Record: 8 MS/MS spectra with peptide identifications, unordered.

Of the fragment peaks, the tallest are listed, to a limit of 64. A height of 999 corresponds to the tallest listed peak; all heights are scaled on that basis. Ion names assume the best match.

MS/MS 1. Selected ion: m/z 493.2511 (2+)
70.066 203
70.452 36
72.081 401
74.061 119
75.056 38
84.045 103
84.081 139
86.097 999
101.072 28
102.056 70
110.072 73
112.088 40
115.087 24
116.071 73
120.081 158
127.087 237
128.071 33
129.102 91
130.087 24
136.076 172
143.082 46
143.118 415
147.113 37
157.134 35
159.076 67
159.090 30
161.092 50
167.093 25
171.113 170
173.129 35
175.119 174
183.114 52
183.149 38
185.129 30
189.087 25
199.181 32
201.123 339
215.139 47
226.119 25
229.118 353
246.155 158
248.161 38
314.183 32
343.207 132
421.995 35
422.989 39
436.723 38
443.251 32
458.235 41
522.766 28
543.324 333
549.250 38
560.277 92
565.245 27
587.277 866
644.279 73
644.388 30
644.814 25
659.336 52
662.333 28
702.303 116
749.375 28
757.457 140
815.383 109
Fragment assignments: 70.07 is immonium P, 84.05 is immonium E-H2O, 86.10 is immonium L/I, 102.06 is immonium E, 112.09 is immonium R-NH3, 143.12 is a2, 171.11 is b2, 175.12 is y1, 201.12 is int(LD-CO), 229.12 is int(LD), 246.16 is y2, 587.28 is y5, 702.30 is y6, 815.38 is y7
Ranking: {"GILDPEDAR": "confident"}
PTMs: none
Intensity explained: 54%
Cleavages seen: 5 of 8
Residues the ladder does not order: G1-I2, P5-D7

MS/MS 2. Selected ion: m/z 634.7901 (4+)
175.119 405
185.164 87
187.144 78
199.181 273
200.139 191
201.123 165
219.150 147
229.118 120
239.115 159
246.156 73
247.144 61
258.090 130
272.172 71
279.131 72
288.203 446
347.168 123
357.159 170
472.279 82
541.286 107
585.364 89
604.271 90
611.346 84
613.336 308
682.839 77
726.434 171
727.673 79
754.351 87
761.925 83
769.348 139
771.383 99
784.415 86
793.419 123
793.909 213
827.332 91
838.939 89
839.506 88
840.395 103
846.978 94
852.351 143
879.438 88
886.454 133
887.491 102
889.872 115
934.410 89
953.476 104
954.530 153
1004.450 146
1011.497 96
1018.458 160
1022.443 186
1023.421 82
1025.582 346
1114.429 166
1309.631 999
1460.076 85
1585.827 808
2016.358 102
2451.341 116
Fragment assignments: 175.12 is y1, 288.20 is y2, 357.16 is int(PC[+57.0215]V), 769.35 is y6, 840.40 is y7, 953.48 is y8, 1114.43 is b9, 1309.63 is y11
Ranking: {"WHSGELDC[+57.0215]EIPC[+57.0215]VIANHDDLR": "probable"}
PTMs: carbamidomethylation on C8 and carbamidomethylation on C12
Intensity explained: 27%
Cleavages seen: 7 of 20
Residues the ladder does not order: W1-E9, P11-V13, N16-D19

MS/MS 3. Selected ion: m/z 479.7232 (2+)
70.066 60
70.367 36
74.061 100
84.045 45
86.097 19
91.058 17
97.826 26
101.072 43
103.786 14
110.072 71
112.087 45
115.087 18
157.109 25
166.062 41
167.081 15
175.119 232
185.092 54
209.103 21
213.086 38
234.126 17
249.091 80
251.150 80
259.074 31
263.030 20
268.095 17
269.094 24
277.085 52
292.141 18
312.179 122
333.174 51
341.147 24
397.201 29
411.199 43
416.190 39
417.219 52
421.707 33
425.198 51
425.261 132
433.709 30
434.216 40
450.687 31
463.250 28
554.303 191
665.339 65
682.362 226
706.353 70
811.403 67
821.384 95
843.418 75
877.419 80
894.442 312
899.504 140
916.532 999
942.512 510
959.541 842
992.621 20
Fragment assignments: 84.05 is immonium E-H2O, 86.10 is immonium L/I, 101.07 is immonium Q, 110.07 is immonium H, 112.09 is immonium R-NH3, 157.11 is y1-H2O, 175.12 is y1, 213.09 is b2-CH4SO, 249.09 is a2, 259.07 is b2-H2O, 277.09 is b2, 312.18 is y2, 333.17 is y5-NH3^2+, 341.15 is b3-CH4SO, 397.20 is y6-H2O^2+, 425.26 is y3, 554.30 is y4, 665.34 is y5-NH3, 682.36 is y5, 811.40 is y6
Ranking: {"M[+15.9949]EQELHR": "confident"}
PTMs: oxidation on M1
Intensity explained: 28%
Cleavages seen: 6 of 6
Residues the ladder does not order: none

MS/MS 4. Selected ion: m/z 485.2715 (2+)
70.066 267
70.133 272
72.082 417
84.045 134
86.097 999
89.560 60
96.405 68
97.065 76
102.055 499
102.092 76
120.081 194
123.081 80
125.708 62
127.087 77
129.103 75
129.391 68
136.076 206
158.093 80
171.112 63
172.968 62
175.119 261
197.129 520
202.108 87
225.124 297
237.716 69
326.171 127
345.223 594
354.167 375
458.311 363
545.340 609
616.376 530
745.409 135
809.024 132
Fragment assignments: 84.05 is a1, 86.10 is immonium L/I, 102.06 is immonium E, 158.09 is y1-NH3, 171.11 is int(LG), 175.12 is y1, 197.13 is a2, 225.12 is b2, 326.17 is a3, 345.22 is y3, 354.17 is b3, 458.31 is y4, 545.34 is y5, 616.38 is y6, 745.41 is y7
Ranking: {"[-17.0265]-QLEASLGLR": "confident"}
PTMs: cyclisation to pyroglutamate on the N-terminus
Intensity explained: 70%
Cleavages seen: 6 of 8
Residues the ladder does not order: Q1-L2, G7-L8

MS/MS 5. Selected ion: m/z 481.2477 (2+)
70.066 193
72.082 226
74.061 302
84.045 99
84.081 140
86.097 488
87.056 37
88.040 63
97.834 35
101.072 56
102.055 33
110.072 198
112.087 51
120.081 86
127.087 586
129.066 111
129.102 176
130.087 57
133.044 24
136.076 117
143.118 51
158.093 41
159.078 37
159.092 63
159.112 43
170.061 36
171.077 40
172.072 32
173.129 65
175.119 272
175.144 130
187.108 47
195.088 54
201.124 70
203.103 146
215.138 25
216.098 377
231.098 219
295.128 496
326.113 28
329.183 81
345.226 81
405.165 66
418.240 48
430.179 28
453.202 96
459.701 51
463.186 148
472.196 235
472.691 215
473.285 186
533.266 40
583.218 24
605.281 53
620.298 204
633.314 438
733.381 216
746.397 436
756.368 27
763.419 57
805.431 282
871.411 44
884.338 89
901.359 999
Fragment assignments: 72.08 is immonium V, 74.06 is a1, 84.05 is immonium Q-NH3, 86.10 is immonium L/I, 87.06 is immonium N, 101.07 is immonium Q, 112.09 is immonium R-NH3, 133.04 is immonium C(cam), 158.09 is y1-NH3, 175.12 is y1, 216.10 is b2, 329.18 is b3, 345.23 is y3, 473.29 is y4, 633.31 is y5, 746.40 is y6
Ranking: {"TNLC[+57.0215]QAVR": "confident"}
PTMs: carbamidomethylation on C4
Intensity explained: 34%
Cleavages seen: 5 of 7
Residues the ladder does not order: T1-N2, A6-V7

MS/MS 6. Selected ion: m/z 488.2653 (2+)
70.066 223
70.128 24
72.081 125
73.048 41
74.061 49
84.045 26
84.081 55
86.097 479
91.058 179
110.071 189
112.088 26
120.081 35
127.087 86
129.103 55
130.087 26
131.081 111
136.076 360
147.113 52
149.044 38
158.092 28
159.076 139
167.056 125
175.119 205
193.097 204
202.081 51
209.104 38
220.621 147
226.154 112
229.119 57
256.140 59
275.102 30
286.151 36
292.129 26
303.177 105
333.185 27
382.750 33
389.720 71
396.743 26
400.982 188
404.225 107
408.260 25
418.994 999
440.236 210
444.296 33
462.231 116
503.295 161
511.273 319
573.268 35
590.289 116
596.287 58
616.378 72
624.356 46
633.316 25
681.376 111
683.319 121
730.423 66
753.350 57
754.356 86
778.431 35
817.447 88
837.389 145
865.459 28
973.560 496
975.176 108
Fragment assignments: 72.08 is immonium V, 74.06 is immonium T, 84.05 is immonium Q-NH3, 86.10 is immonium L/I, 112.09 is immonium R-NH3, 131.08 is a2, 158.09 is y1-NH3, 159.08 is b2, 175.12 is y1, 286.15 is y2-NH3, 303.18 is y2, 404.23 is y3, 503.30 is y4, 616.38 is y5, 730.42 is y6, 817.45 is y7
Ranking: {"SASNLVTQR": "confident"}
PTMs: none
Intensity explained: 24%
Cleavages seen: 7 of 8
Residues the ladder does not order: S1-A2

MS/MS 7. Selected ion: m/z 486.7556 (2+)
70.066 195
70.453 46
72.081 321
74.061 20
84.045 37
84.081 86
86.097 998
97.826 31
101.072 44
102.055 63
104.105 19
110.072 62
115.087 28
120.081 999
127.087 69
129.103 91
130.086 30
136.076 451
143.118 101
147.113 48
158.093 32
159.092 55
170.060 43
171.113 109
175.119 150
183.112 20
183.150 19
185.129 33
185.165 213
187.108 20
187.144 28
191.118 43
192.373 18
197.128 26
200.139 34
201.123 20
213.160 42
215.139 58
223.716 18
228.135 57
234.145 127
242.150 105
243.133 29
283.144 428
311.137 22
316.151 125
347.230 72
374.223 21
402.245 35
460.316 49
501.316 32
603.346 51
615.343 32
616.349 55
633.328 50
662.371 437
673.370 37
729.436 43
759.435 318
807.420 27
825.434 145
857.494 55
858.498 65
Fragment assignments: 84.08 is immonium K-NH3, 86.10 is immonium L/I, 120.08 is immonium F, 129.10 is y1-H2O, 130.09 is y1-NH3, 136.08 is immonium Y, 147.11 is y1, 183.11 is int(LS-H2O), 201.12 is int(LS), 234.15 is y2, 283.14 is a2, 311.14 is b2, 316.15 is int(SDL), 347.23 is y3, 460.32 is y4, 662.37 is y6, 807.42 is y7-H2O, 825.43 is y7
Ranking: {"FYSDLLSK": "confident"}
PTMs: none
Intensity explained: 59%
Cleavages seen: 6 of 7
Residues the ladder does not order: S3-D4

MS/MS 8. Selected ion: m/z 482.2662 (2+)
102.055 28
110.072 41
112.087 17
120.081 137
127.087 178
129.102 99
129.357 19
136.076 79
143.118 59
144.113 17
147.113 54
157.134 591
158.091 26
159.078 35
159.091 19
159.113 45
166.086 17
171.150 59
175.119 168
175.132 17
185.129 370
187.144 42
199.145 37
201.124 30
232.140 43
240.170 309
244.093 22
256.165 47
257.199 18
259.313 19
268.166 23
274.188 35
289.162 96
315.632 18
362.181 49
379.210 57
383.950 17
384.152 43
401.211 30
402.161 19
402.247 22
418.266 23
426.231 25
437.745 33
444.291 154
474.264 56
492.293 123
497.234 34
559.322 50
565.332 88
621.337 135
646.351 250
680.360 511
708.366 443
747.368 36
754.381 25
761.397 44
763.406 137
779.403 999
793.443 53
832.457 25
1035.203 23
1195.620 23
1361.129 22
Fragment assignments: 102.06 is immonium E, 112.09 is immonium R-NH3, 120.08 is immonium F, 157.13 is a2, 158.09 is y1-NH3, 159.08 is int(AS), 175.12 is y1, 185.13 is b2, 232.14 is y2, 256.17 is b3, 362.18 is y3-NH3, 379.21 is y3, 437.75 is y8-H2O^2+, 492.29 is y4, 621.34 is y5, 708.37 is y6, 761.40 is y7-H2O, 779.40 is y7
Ranking: {"ALASELFGR": "confident"}
PTMs: none
Intensity explained: 53%
Cleavages seen: 7 of 8
Residues the ladder does not order: A1-L2

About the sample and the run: Sampled organism(s): Pseudomonas aeruginosa BWHPSA046. Target proteins of the cyclophostin/cyclipostin analog inhibitor probe CyC32yne were captured from a total lysate of Pseudomonas aeruginosa PAO1 by click-chemistry activity-based protein profiling. Probe-treated lysate was compared with a DMSO control lysate by label-free proteomics. Enzyme used for proteolysis: trypsin. Run on Q Exactive Plus. Processing: isotope clusters collapsed and converted to charge 1; other peaks left as measured.